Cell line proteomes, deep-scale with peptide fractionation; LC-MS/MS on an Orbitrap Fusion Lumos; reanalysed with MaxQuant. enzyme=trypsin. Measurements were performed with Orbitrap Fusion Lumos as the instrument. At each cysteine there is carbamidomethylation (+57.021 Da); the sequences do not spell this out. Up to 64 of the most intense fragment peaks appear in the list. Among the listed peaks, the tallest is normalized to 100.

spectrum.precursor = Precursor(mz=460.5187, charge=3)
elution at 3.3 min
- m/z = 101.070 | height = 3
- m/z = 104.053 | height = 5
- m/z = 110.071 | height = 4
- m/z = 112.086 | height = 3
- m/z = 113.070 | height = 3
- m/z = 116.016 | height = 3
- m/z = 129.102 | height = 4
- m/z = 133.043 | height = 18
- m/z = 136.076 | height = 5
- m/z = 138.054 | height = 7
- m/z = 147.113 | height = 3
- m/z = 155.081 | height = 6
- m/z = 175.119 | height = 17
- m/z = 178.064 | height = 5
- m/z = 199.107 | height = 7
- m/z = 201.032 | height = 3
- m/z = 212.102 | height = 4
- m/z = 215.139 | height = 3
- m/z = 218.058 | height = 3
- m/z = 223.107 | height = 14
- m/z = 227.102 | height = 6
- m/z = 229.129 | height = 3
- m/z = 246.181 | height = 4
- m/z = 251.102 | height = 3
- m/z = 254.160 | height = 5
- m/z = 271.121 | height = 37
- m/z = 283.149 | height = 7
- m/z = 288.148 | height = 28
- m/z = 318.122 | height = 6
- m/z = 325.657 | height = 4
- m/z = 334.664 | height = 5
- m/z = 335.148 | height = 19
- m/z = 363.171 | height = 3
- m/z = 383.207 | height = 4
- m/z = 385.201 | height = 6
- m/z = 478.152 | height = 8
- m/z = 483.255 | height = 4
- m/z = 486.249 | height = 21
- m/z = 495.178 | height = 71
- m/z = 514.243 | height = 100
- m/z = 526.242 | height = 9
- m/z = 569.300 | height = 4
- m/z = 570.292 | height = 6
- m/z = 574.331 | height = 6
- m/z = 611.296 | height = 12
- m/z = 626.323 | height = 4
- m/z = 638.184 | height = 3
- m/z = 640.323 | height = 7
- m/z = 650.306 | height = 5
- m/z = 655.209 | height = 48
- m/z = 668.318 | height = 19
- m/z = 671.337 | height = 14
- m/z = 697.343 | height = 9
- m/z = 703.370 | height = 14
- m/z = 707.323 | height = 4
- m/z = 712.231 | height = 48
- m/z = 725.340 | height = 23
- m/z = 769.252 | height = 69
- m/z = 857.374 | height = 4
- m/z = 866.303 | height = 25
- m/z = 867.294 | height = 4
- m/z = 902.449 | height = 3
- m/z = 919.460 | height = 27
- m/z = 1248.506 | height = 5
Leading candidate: MRPEPGGCCCR (prob. 99%)
PTMs: only the fixed ones | Precursor error: -1.4 ppm | Matched intensity: 79% | Bonds covered: 10 of 10 | Neutral mass: 1378.534 Da | Residues the ladder does not order: none
Ions assigned: 104.053 (M immonium); 112.086 (R-NH3 immonium); 133.043 (C(cam) immonium); 155.081 (int. PG); 175.119 (y1+); 199.107 (int. PE-CO); 212.102 (int. PGG); 218.058 (int. GC); 227.102 (int. PE); 254.160 (int. RP); 271.121 (b2-NH3+); 288.148 (b2+); 318.122 (y2-NH3+); 325.657 (b6-H2O++); 334.664 (b6++); 335.148 (y2+); 363.171 (b7++); 385.201 (b3+); 478.152 (y3-NH3+); 486.249 (a4+); 495.178 (y3+); 514.243 (b4+); 611.296 (b5+); 638.184 (y4-NH3+); 640.323 (a6+); 650.306 (b6-H2O+); 655.209 (y4+); 668.318 (b6+); 697.343 (a7+); 707.323 (b7-H2O+); 712.231 (y5+); 725.340 (b7+); 769.252 (y6+); 866.303 (y7+); 1248.506 (y10+)